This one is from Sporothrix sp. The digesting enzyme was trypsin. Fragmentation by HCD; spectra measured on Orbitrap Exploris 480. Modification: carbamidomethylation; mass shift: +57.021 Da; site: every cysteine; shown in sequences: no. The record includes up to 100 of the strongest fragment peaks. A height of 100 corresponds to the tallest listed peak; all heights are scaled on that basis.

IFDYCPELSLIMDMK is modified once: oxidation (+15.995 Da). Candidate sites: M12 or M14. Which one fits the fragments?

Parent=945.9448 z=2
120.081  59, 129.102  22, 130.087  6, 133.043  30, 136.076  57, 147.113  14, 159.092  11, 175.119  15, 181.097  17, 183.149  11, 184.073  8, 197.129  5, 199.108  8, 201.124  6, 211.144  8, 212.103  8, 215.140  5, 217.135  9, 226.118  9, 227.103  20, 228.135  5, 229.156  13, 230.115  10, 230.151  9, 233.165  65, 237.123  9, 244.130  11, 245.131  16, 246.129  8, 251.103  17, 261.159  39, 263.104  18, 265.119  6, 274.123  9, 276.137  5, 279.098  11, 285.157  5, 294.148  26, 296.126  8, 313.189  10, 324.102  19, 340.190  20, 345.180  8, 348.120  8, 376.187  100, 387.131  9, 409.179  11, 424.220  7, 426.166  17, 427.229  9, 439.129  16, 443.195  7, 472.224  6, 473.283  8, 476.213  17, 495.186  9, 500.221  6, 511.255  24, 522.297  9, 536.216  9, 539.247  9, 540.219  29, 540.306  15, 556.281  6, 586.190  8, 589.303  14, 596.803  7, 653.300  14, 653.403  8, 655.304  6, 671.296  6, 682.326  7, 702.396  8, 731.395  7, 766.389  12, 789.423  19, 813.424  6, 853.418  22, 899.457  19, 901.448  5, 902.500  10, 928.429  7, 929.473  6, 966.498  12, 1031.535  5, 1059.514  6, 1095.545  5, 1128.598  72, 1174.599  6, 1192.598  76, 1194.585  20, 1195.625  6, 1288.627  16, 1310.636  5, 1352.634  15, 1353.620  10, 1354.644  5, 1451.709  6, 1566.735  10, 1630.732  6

Modified at M14: IFDYCPELSLIMDM[Oxidation]K. Placement on M14 fits y2 at 294.148 and y3 at 409.179; placement on M12 does not.

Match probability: 90%
Matched peaks: 147.113 y1; 294.148 y2; 409.179 y3; 540.219 y4; 653.300 y5; 766.389 y6; 853.418 y7; 966.498 y8; 1095.545 y9; 1192.598 y10; 596.803 y10(2+); 1352.634 y11; 1630.732 y13; 261.159 b2; 376.187 b3; 539.247 b4; 129.102 y1-H2O; 130.087 y1-NH3; 230.151 y2-CH4SO; 276.137 y2-H2O; 345.180 y3-CH4SO; 589.303 y5-CH4SO; 789.423 y7-CH4SO; 902.500 y8-CH4SO; 1128.598 y10-CH4SO; 1174.599 y10-H2O; 1288.627 y11-CH4SO; 233.165 a2; 511.255 a4; 199.108 int(PE-CO); 201.124 int(LS); 217.135 int(IM-CO); 227.103 int(PE); 245.131 int(IM); 251.103 int(DY-CO); 263.104 int(FD); 279.098 int(DY); 324.102 int(YC); 340.190 int(PEL); 387.131 int(CPE); 426.166 int(FDY); 439.129 int(DYC); 500.221 int(CPEL); 540.306 int(PELSL); 120.081 F immonium; 133.043 C(cam) immonium; 136.076 Y immonium